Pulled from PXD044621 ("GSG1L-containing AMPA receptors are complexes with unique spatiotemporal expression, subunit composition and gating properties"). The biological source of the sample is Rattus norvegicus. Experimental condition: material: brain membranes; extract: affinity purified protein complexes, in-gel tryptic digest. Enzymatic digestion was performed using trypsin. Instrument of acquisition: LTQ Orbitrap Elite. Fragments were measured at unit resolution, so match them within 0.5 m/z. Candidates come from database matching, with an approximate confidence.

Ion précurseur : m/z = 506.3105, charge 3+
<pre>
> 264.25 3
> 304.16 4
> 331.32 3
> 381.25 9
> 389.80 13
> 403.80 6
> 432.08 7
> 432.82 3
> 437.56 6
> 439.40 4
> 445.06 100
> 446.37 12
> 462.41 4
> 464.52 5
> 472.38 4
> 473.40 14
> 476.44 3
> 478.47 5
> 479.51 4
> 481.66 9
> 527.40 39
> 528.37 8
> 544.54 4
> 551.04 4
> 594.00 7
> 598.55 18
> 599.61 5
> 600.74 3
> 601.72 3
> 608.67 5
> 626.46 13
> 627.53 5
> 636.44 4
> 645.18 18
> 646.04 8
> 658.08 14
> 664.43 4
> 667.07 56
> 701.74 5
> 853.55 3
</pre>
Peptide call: AIHN[+0.9840]KVNIVPVIAK (fairly confident, 95%)
Elemental formula: C70H121N19O18 | Calculated monoisotopic mass: 1515.9137 Da | Share of listed intensity explained: 65% | Measured neutral mass: 1515.910 Da | Order taken from the database: A1-I2, N4-V6, I12-K14
Explained peaks:
<pre>
> 264.25 3 "unassigned"
> 304.16 4 "b3-18"
> 331.32 3 "y3"
> 381.25 9 "unassigned"
> 389.80 13 "b7^2+"
> 403.80 6 "unassigned"
> 432.08 7 "unassigned"
> 432.82 3 "unassigned"
> 437.56 6 "unassigned"
> 439.40 4 "unassigned"
> 445.06 100 "y12^3+"
> 446.37 12 "b8^2+"
> 462.41 4 "unassigned"
> 464.52 5 "unassigned"
> 472.38 4 "unassigned"
> 473.40 14 "unassigned"
> 476.44 3 "unassigned"
> 478.47 5 "unassigned"
> 479.51 4 "unassigned"
> 481.66 9 "unassigned"
> 527.40 39 "y5"
> 528.37 8 "y5 M+1"
> 544.54 4 "b10^2+"
> 551.04 4 "unassigned"
> 594.00 7 "b11^2+"
> 598.55 18 "y11^2+"
> 599.61 5 "unassigned"
> 600.74 3 "unassigned"
> 601.72 3 "unassigned"
> 608.67 5 "unassigned"
> 626.46 13 "y6"
> 627.53 5 "y6 M+1"
> 636.44 4 "unassigned"
> 645.18 18 "unassigned"
> 646.04 8 "unassigned"
> 658.08 14 "unassigned"
> 664.43 4 "b6"
> 667.07 56 "y12^2+"
> 701.74 5 "unassigned"
> 853.55 3 "y8"
</pre>